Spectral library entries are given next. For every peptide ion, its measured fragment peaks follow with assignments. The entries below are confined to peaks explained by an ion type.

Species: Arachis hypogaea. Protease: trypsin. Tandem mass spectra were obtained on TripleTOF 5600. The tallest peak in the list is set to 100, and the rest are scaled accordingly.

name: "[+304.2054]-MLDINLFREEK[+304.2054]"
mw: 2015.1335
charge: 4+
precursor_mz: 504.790
mass_to_charge: [104.051, 305.208, 436.247, 451.318, 549.323, 664.361, 734.396, 891.476, 1012.588, 1125.639, 1222.677, 1239.711]
rel_int: [11, 37, 67, 90, 15, 100, 11, 13, 29, 17, 15, 60]
ion: ["Imm-M", "tag ion", "b1", "y1", "b2", "b3", "y9(2+)", "b5", "y5", "y6", "y7-17", "y7"]
Posterior probability: 0.99

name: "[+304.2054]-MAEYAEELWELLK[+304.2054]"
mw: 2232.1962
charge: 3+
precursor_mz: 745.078
mass_to_charge: [102.054, 159.089, 259.091, 436.253, 451.310, 507.300, 564.407, 636.342, 677.485, 788.510, 799.383, 870.424, 992.614, 999.473, 1128.508, 1241.600]
rel_int: [8, 88, 13, 28, 100, 15, 44, 32, 27, 9, 20, 19, 9, 32, 41, 35]
ion: ["Imm-E", "Imm-W", "int(EE)", "b1", "y1", "b2", "y2", "b3", "y3", "y4-18", "b4", "b5", "y5", "b6", "b7", "b8"]
Posterior probability: 0.99